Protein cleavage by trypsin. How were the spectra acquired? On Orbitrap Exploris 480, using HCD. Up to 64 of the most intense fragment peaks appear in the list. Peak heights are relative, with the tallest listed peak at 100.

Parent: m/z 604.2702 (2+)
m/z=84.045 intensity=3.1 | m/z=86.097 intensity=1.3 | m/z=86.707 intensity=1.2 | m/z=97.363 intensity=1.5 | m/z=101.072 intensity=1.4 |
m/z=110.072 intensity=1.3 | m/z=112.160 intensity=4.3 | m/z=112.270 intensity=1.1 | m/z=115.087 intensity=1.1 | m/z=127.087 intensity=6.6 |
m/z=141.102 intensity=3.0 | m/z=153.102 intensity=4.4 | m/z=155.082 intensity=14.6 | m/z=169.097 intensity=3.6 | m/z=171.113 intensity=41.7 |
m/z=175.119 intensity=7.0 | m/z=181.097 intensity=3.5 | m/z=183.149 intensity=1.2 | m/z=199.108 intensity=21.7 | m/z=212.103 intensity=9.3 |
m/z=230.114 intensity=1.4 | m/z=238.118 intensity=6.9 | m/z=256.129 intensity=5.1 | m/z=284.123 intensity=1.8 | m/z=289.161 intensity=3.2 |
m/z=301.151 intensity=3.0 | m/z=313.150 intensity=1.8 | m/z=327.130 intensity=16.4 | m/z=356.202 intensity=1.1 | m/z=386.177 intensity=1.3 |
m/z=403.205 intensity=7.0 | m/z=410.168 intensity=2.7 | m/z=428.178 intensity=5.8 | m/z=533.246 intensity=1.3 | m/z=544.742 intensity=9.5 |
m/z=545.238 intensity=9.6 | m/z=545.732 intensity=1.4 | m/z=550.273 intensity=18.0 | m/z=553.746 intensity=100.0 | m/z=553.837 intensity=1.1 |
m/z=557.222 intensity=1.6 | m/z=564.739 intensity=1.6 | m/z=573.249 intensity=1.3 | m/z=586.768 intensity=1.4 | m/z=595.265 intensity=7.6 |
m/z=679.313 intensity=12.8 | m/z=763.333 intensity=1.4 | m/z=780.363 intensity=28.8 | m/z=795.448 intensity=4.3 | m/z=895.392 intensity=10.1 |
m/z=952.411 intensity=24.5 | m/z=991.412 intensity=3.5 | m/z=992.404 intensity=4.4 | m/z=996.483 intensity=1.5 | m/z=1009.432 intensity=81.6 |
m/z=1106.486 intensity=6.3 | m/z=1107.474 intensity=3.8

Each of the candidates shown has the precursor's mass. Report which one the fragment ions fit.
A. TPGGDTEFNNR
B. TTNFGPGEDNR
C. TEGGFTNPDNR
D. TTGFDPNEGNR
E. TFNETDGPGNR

A, that is, TPGGDTEFNNR.

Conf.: 99%
Interpreted peaks: 553.75 [y10^2+] | 1009.43 [y9] | 171.11 [a2] | 780.36 [y6] | 952.41 [y8] | 199.11 [b2] | 550.27 [y4] | 327.13 [internal PGGD] | 155.08 [internal PG] | 679.31 [y5] | 895.39 [y7] | 545.24 [y10-NH3^2+] | 544.74 [y10-H2O^2+] | 212.10 [internal PGG] | 595.27 [p-H2O^2+] | 175.12 [y1] | 403.21 [y3] | 238.12 [b3-H2O] | 127.09 [internal PG-CO] | 1106.49 [y10] | 428.18 [b5] | 256.13 [b3] | 992.40 [y9-NH3] | 181.10 [b2-H2O] | 289.16 [y2] | 84.05 [E-H2O immonium] | 410.17 [b5-H2O] | 313.15 [b4] | 557.22 [internal PGGDTE] | 763.33 [y6-NH3] | 386.18 [y3-NH3] | 533.25 [y4-NH3]